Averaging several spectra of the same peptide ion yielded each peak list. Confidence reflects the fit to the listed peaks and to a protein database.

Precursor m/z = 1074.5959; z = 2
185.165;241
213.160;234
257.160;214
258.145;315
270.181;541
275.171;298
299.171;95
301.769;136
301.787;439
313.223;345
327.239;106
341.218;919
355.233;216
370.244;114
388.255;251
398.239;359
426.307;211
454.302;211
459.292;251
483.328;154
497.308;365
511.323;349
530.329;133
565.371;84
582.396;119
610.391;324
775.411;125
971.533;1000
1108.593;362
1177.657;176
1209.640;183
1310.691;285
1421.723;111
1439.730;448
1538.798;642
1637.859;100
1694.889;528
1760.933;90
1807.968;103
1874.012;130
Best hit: VLGAIGVVETTHPVNMAALQK
Estimated confidence: confident, 99%
Molecular formula: C95H162N26O28S; Monoisotopic mass: 2147.1773 Da; Matched intensity: 87%; Bonds covered: 16 of 20; Source protein: Adenosylmethionine-8-amino-7-oxononanoate aminotransferase (bioA, P12995); Position in protein: 361-381; Species: Escherichia coli
Peak labels: 185.17 = a2 | 213.16 = b2 | 257.16 = y2-H2O | 258.15 = y2-NH3 | 270.18 = b3 | 275.17 = y2 | 299.17 = GAIG internal | 313.22 = a4 | 341.22 = b4 | 355.23 = LGAI internal | 370.24 = y3-H2O | 388.26 = y3 | 426.31 = a5 | 454.30 = b5 | 459.29 = y4 | 483.33 = a6 | 511.32 = b6 | 530.33 = y5 | 582.40 = a7 | 610.39 = b7 | 775.41 = y7 | 971.53 = y9 | 1108.59 = y10 | 1177.66 = b12 | 1209.64 = y11 | 1310.69 = y12 | 1421.72 = y13-H2O | 1439.73 = y13 | 1538.80 = y14 | 1637.86 = y15 | 1694.89 = y16 | 1760.93 = b18 | 1807.97 = y17 | 1874.01 = b19

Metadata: Species: Escherichia coli. Acquired with HCD fragmentation.